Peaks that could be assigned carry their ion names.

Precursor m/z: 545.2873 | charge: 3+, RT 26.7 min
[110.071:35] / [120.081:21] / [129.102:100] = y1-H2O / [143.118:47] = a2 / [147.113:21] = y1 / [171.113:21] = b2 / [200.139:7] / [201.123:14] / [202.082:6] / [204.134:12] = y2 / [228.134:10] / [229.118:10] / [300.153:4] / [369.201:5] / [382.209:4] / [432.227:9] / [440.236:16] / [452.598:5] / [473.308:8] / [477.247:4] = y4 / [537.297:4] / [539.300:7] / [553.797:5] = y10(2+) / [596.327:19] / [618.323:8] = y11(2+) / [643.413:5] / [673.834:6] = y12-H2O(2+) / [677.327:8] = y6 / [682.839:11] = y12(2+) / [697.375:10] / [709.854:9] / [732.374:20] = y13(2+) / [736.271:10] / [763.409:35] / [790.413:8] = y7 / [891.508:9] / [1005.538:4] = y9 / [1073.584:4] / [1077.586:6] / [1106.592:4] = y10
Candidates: {"AVVEETSKLAEC(+57.02)IGK": 0.99}
Calculated mass: 1632.8393 Da; Intensity explained: 51%; Bonds covered: 10 of 14; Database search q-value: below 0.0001; Neutral mass: 1632.840 Da; Residues the ladder does not order: A1-V2, S7-K8, A10-E11, C12-I13

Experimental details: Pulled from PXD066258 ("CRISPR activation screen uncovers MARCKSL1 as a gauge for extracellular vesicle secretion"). The sample was taken from Homo sapiens. Cleavage enzyme: trypsin. Fragmentation technique: HCD.